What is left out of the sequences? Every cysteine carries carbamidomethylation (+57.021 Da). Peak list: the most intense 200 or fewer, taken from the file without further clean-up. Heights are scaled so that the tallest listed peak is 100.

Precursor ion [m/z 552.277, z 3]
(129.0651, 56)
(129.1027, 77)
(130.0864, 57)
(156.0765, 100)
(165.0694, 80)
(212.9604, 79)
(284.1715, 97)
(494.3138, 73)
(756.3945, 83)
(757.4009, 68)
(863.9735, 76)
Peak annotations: 284.1715 = y2; 494.3138 = y4; 129.1027 = y1-H2O; 130.0864 = y1-NH3
Candidate: M(+15.99)QNTQRPSAMPIHK, 40% / MQNTQRPSAM(+15.99)PIHK, 20% / another sequence or form, 40%
Positional isomers that this scan does not fully resolve.

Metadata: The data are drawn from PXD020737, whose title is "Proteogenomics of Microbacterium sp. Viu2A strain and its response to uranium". The sample originates from Microbacterium sp. Sample details: strain: Viu2A. Digestion enzyme: trypsin. Spectra from Q Exactive HF.